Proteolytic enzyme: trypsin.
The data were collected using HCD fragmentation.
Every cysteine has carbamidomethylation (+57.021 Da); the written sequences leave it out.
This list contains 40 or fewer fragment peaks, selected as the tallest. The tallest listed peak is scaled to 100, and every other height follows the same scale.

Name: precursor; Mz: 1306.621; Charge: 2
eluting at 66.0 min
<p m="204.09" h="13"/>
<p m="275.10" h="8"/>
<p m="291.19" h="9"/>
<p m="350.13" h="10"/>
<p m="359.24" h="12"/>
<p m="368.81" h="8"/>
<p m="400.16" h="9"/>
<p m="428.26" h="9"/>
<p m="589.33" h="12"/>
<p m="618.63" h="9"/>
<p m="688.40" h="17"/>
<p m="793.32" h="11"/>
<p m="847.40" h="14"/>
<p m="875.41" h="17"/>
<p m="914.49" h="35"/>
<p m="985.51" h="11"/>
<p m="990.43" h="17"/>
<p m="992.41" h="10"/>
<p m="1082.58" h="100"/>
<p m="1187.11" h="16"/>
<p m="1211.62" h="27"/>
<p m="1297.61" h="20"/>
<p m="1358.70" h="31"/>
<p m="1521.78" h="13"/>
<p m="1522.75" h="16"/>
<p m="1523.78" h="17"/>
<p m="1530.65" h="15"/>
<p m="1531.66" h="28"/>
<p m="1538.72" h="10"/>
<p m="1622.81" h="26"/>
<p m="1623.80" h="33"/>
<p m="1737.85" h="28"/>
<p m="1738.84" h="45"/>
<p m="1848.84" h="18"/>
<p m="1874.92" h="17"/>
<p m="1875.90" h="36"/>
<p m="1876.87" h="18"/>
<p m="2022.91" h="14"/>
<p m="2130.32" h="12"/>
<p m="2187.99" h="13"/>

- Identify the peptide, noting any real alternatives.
  EYGLQFHDTYFEPAPEVTEALR
Certainty: 99%

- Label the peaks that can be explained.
  275.10 b2-H2O+ | 350.13 b3+ | 359.24 y3+ | 400.16 int(FHD) | 589.33 y5+ | 688.40 y6+ | 875.41 b7+ | 914.49 y8+ | 990.43 b8+ | 1082.58 y10+ | 1211.62 y11+ | 1297.61 precursor-H2O++ | 1358.70 y12+ | 1521.78 y13+ | 1530.65 b12+ | 1622.81 y14+ | 1623.80 y14+ isotope | 1737.85 y15+ | 1738.84 y15+ isotope | 1874.92 y16+